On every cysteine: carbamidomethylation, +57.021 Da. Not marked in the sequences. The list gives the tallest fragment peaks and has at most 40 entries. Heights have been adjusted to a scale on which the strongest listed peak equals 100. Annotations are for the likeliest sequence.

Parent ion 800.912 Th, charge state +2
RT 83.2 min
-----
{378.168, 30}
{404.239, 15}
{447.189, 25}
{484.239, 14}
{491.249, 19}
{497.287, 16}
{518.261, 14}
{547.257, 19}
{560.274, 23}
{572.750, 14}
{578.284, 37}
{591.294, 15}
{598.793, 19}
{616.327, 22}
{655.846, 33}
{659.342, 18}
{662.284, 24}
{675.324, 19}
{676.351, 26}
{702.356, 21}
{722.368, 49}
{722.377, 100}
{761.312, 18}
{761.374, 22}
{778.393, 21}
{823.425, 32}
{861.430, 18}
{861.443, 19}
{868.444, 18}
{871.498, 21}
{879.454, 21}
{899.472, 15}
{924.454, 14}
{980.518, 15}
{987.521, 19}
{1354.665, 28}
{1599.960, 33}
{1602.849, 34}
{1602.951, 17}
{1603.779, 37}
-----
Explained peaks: 722.368 y(7)+, 823.425 y(8)+ +T, 924.454 y(9)+ +T, 378.168 b(3)+ +VDY, 491.249 b(4)+ +L, 578.284 b(5)+ +S, 778.393 b(7)+ +VT, 879.454 b(8)+ +T, 560.274 b(5)-H2O+, 659.342 b(6)-H2O+, 861.430 b(8)-H2O+, 518.261 internal-PYGIS
Peptide: VDYLSVTTPYGISVS (confidence 90%)
Theoretical neutral mass: 1599.8032 Da
Backbone bonds with an ion: 6 of 14
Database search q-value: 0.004
From protein: Capsid and scaffold protein (A0A6M4B771)
Observed mass: 1599.809 Da

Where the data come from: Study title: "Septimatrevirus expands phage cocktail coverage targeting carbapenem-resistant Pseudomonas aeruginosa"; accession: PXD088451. Digested with trypsin. Source instrument: timsTOF HT.